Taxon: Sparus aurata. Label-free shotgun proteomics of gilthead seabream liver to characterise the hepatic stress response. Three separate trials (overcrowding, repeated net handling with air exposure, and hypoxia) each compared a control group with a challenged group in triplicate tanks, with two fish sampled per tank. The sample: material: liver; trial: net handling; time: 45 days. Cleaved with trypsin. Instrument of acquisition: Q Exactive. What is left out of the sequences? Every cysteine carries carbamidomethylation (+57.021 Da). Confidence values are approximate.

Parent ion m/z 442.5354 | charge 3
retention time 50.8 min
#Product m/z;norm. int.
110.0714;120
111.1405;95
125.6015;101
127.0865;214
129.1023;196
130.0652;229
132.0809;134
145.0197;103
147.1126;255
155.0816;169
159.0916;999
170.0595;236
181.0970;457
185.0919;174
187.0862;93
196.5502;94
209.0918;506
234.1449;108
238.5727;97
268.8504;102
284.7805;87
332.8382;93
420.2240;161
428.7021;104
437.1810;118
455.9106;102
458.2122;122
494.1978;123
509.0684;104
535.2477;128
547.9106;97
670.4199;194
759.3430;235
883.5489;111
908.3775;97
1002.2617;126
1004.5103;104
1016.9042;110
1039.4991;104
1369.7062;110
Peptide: EPWGPSHDWSK [99%]
Error: +0.5 ppm; Intensity explained: 42%; Source protein: Carboxymethylenebutenolidase homolog (CMBL, A0A671XEN8); Protein's organism: Sparus aurata; Precursor neutral mass: 1324.584 Da; Order not shown by the fragments: E1-G4, S6-H7
Ion assignments:
- y1 +K, 147.1126
- y2 +S, 234.1449
- y3 +W, 420.2240
- y4 +D, 535.2477
- y6 +SH, 759.3430
- y7²⁺ +P, 428.7021
- y1-H2O, 129.1023
- b2-H2O, 209.0918
- PSHD internal, 437.1810
- Imm-H, 110.0714
- Imm-W, 159.0916